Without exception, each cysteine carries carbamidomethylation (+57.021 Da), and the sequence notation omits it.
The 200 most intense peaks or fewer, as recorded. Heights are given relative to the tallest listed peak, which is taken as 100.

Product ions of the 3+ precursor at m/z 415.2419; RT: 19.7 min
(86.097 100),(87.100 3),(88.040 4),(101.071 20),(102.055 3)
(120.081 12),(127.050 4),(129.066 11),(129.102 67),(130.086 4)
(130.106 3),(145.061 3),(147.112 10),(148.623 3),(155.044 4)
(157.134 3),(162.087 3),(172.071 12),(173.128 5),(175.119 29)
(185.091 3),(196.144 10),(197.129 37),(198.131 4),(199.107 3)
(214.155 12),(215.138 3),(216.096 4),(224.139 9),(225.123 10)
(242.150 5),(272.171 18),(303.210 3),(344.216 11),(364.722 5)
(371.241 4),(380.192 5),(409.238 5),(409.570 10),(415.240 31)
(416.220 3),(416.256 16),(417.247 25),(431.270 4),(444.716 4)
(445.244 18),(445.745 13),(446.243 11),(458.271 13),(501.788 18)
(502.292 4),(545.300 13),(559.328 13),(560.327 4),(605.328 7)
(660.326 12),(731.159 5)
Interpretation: QLLSDKQQKR, almost certain
Error: -0.5 ppm
Bonds covered: 7 of 9
From protein: Ras GTPase-activating-like protein IQGAP1 (IQGAP1, P46940)
Position in protein: 349-358
Order not shown by the fragments: Q1-L2, S4-D5
What each peak is:
immonium L/I: 86.097
precursor+++: 415.240
y1: 175.119
a1: 101.071
y7++: 445.244
y8++: 501.788
y7++ iso1: 445.745
y4: 559.328
a2: 214.155
y7++ iso2: 446.243
y5++: 344.216
precursor-NH3+++: 409.570
b2-NH3: 225.123
b2-H2O: 224.139
precursor-H2O+++: 409.238
b2: 242.150
y8++ iso1: 502.292
immonium D: 88.040
y3: 431.270
y4 iso1: 560.327
y2: 303.210
immonium L/I iso1: 87.100

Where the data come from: Taxon: Homo sapiens. Sample details: strain: M9-ENL1; material: cell lysate; extract: neutravidin pull-down with biotinylated micheliolide probe. Cleaved with trypsin. Fragmentation by HCD; spectra measured on Q Exactive Plus.